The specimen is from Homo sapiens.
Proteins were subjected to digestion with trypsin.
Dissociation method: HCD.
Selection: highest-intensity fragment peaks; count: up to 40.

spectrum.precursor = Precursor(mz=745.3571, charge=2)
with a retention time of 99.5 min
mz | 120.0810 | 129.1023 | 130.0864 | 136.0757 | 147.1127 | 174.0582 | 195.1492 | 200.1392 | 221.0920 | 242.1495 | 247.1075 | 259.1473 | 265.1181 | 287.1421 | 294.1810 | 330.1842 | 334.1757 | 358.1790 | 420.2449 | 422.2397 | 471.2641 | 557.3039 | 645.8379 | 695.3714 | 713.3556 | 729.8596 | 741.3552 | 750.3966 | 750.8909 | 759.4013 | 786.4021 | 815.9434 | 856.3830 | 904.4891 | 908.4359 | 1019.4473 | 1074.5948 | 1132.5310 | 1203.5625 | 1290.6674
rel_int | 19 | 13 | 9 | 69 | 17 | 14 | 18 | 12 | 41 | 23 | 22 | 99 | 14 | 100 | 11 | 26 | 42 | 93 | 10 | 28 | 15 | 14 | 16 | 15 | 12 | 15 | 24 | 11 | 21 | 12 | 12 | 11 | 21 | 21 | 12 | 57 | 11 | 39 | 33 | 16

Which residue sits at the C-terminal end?
It is lysine (K).

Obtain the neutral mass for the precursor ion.
The expression (m/z − 1.00728) × 2 evaluates to 1488.700 Da.

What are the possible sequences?
#1 [Acetyl]-MLAIYDGFDGFAK [99%]

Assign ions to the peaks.
  147.1127 y1
  422.2397 y4
  741.3552 y7
  856.3830 y8
  1019.4473 y9
  1132.5310 y10
  1203.5625 y11
  174.0582 b1
  287.1421 b2
  358.1790 b3
  471.2641 b4
  129.1023 y1-H2O
  130.0864 y1-NH3
  200.1392 y2-H2O
  259.1473 a2
  330.1842 a3
  120.0810 imm. F
  136.0757 imm. Y

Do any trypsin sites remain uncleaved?
None.

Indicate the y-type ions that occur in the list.
y1, y4, y7, y8, y9, y10 and y11.

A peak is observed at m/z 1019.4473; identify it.
The signal at m/z 1019.4473 corresponds to y9, namely the last 9 residues (YDGFDGFAK), charge 1+.